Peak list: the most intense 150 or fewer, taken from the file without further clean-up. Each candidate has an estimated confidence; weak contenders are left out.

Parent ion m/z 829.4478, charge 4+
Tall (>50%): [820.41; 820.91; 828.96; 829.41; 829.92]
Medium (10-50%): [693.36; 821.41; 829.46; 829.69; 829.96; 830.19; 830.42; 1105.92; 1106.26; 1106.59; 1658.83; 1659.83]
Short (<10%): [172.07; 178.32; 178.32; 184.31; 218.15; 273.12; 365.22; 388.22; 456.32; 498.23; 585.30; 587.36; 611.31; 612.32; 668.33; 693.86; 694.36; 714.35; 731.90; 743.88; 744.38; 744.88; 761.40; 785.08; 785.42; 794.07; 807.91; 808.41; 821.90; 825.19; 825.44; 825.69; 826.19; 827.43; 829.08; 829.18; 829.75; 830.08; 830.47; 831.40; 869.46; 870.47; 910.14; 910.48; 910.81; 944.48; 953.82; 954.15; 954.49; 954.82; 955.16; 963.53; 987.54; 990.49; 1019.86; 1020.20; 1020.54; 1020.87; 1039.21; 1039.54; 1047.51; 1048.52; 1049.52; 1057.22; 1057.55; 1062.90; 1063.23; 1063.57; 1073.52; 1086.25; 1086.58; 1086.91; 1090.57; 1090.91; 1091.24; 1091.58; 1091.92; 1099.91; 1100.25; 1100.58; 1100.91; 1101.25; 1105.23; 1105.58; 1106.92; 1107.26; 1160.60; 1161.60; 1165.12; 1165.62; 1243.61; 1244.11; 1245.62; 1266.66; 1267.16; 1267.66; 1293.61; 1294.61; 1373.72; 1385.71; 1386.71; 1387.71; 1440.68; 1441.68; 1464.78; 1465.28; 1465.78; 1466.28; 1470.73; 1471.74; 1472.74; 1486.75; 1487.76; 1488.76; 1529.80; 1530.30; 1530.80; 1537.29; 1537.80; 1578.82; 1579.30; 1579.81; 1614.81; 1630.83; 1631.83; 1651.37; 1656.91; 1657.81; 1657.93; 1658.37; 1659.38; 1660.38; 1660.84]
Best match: ALGEDKDLKLPHQAGFNLGYIAYNVMPVLK, probability 90%
PTMs: none; Calculated monoisotopic mass: 3313.7533 Da; Error: +2.6 ppm; Cleavages seen: 9 of 29; Observed mass: 3313.762 Da
Annotated peaks: c4 = 388.22, y4 = 456.32, y5 = 587.36, c13 2+ = 731.90, p-NH3 4+ = 825.19, p-NH3 4+ 13C = 825.44, p-NH3 4+ 13C2 = 825.69, c16 2+ = 869.46, b25 3+ = 910.14, b25 3+ 13C = 910.48, b25 3+ 13C2 = 910.81, b26 3+ = 953.82, b26 3+ 13C = 954.15, b26 3+ 13C2 = 954.49, b26 3+ 13C3 = 954.82, y8 = 963.53, c9 = 987.54, z27 3+ = 1019.86, z27 3+ 13C = 1020.20, z27 3+ 13C2 = 1020.54, z27 3+ 13C3 = 1020.87, z21 2+ = 1165.12, z21 2+ 13C = 1165.62, c23 2+ = 1266.66, c23 2+ 13C = 1267.16, c23 2+ 13C2 = 1267.66, z26 2+ = 1464.78, z26 2+ 13C = 1465.28, z26 2+ 13C2 = 1465.78, z26 2+ 13C3 = 1466.28

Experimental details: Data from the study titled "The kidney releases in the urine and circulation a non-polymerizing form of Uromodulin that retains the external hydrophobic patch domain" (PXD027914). The sample: organism: Homo sapiens; method: Orbitrap Fusion Lumos, trypsin digest, EThcD. Digested with trypsin. Fragmented by EThcD.